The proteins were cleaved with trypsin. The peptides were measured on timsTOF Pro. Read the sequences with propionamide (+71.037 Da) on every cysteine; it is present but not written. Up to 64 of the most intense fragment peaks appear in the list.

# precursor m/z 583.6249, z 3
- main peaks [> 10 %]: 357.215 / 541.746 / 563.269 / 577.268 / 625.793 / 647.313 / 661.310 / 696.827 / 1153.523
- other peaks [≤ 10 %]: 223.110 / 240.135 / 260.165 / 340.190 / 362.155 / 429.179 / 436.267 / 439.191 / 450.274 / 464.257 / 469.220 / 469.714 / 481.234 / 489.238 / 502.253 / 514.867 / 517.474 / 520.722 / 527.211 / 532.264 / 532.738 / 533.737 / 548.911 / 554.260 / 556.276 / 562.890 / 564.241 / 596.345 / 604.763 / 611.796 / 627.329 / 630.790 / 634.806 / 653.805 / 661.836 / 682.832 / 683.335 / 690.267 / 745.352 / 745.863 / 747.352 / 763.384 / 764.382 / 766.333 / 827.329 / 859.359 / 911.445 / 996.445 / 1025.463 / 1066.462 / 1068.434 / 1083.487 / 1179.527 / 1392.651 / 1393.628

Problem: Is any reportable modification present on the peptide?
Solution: No modifications to list.

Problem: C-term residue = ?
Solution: Q, that is, glutamine.

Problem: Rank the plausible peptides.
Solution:
1. LNVHYHCSGAPAAPLQ 99%

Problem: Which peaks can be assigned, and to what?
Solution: 240.135 -> int(APA); 260.165 -> y2; 340.190 -> y3-NH3; 357.215 -> y3; 436.267 -> a4; 450.274 -> int(PAAPL); 464.257 -> b4; 469.714 -> b7++; 532.738 -> b9-H2O++; 541.746 -> b9++; 577.268 -> b10++; 596.345 -> y6; 625.793 -> b11++; 627.329 -> b5; 661.310 -> b12++; 696.827 -> b13++; 745.352 -> b14++; 747.352 -> b6-NH3; 764.382 -> b6; 1025.463 -> b8; 1153.523 -> b10; 1392.651 -> b13

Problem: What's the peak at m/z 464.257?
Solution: That peak, m/z 464.257, is b4: the first 4 residues (LNVH), charge 1+.

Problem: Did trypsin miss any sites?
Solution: None were missed.